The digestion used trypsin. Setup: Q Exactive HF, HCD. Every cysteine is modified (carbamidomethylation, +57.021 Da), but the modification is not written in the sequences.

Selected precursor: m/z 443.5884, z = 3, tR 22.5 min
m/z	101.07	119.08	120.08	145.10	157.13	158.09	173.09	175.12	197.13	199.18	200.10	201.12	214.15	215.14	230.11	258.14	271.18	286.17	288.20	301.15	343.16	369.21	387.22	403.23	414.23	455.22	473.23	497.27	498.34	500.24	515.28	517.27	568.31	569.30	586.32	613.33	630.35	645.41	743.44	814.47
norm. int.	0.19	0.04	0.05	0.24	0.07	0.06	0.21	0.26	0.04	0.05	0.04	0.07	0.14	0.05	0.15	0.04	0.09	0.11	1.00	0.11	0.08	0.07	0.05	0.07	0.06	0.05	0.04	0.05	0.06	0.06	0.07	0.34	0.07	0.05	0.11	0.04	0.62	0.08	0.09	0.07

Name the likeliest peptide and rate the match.
TAITQAIINDLR
Conf.: firm

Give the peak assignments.
101.07 Imm-Q; 145.10 a2; 158.09 y1-NH3; 173.09 b2; 175.12 y1; 197.13 IT-H2O internal; 200.10 QA internal; 215.14 IT internal; 230.11 TQ internal; 271.18 y2-NH3; 286.17 b3; 288.20 y2; 301.15 TQA internal; 343.16 IND internal; 369.21 b4-H2O; 387.22 b4; 403.23 y3; 414.23 AITQ internal; 497.27 b5-H2O; 500.24 y4-NH3; 515.28 b5; 517.27 y4; 568.31 b6-H2O; 569.30 b6-NH3; 586.32 b6; 613.33 y5-NH3; 630.35 y5; 743.44 y6; 814.47 y7

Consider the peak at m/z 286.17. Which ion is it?
The m/z 286.17 peak is b3, meaning the first 3 residues (TAI), charge 1+.

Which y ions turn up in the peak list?
y1, y2, y3, y4, y5, y6 and y7.

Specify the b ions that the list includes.
b2, b3, b4, b5 and b6.